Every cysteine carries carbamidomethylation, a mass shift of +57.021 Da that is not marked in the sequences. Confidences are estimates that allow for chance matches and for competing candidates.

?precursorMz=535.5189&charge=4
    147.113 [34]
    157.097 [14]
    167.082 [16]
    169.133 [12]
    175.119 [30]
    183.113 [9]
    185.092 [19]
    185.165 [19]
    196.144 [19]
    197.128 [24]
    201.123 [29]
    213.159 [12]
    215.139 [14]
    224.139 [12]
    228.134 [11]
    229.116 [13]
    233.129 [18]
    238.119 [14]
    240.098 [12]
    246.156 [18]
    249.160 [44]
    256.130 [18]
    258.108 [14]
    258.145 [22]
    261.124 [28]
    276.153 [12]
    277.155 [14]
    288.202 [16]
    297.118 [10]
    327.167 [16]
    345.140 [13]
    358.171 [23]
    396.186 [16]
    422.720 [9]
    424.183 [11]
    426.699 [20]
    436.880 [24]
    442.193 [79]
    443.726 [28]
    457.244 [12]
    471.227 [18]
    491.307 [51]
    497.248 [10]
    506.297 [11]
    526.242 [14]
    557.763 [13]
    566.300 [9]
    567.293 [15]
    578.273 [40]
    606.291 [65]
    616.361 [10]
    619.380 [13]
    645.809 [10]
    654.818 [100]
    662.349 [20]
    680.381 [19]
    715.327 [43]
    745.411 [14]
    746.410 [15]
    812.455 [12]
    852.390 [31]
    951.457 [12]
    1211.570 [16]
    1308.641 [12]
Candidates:
1. LYPSAADIPPYVHHGTMNR (99%)
Elemental formula: C96H143N27O27S
Theoretical neutral mass: 2138.0367 Da
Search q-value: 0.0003
Protein: TAil-Anchored Protein (taap-1, Q21525)
Taxon: Caenorhabditis elegans
Measured neutral mass: 2138.046 Da
Order not fixed by the main ion series: L1-Y2, P3-I8, G15-N18
Fragment ions: 175.119 y1, 238.119 int(PSA-H2O), 249.160 a2, 256.130 int(PSA), 258.108 int(AAD), 277.155 b2, 327.167 int(PSAA), 345.140 int(SAAD), 358.171 y6(2+), 426.699 y7(2+), 436.880 y11(3+), 442.193 int(PSAAD), 457.244 int(PPYV), 497.248 int(PYVH), 557.763 y9(2+), 578.273 y5, 606.291 y10(2+), 645.809 y11-H2O(2+), 654.818 y11(2+), 715.327 y6, 852.390 y7, 951.457 y8, 1211.570 y10, 1308.641 y11

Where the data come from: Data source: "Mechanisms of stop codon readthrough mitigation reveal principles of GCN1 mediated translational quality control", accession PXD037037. The study covers Caenorhabditis elegans and Homo sapiens. Enzyme used for proteolysis: trypsin. The peptide ions were fragmented by HCD; the mass spectrometer was Q Exactive HF.